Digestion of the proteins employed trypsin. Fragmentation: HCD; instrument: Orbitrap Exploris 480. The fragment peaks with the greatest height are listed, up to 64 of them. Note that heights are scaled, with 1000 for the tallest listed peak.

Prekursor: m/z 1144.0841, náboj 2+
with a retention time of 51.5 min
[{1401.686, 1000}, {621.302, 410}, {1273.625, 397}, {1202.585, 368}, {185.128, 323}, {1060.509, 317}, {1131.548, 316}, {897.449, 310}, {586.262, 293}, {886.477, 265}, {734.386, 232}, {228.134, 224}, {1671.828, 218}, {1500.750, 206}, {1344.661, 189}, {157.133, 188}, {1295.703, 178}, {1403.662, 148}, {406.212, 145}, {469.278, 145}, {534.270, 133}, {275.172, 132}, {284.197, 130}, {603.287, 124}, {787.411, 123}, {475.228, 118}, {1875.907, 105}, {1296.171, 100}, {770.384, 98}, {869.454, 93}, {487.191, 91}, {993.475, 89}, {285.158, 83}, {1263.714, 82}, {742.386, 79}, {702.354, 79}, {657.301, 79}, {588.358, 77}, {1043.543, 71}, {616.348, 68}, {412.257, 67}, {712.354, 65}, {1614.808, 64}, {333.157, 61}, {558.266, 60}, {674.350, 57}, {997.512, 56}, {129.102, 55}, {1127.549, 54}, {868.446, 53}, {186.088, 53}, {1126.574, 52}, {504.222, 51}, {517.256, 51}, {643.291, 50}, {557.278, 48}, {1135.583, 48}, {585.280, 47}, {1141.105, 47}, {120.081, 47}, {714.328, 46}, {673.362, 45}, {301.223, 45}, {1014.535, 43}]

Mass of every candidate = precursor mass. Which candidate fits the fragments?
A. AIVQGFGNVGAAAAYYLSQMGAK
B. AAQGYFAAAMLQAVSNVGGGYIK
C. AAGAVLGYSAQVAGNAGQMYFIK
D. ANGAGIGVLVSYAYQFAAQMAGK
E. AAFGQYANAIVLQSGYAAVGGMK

AIVQGFGNVGAAAAYYLSQMGAK, choice A. Ion matches (b and y): 25 for A, 0 for B, 1 for C, 4 for D and 1 for E.

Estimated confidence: very high
Explained peaks: 120.081 is immonium F; 129.102 is y1-H2O; 157.133 is a2; 185.128 is b2; 186.088 is QG internal; 228.134 is VQ internal; 275.172 is y3; 284.197 is b3; 285.158 is VQG internal; 333.157 is QGF internal; 406.212 is y4; 412.257 is b4; 469.278 is b5; 534.270 is y5; 603.287 is y6-H2O; 616.348 is b6; 621.302 is y6; 673.362 is b7; 734.386 is y7; 770.384 is b8-NH3; 787.411 is b8; 869.454 is b9-NH3; 886.477 is b9; 897.449 is y8; 993.475 is y20-H2O(2+); 997.512 is b11-NH3; 1014.535 is b11; 1060.509 is y9; 1131.548 is y10; 1202.585 is y11; 1273.625 is y12; 1344.661 is y13; 1401.686 is y14; 1500.750 is y15; 1614.808 is y16; 1671.828 is y17; 1875.907 is y19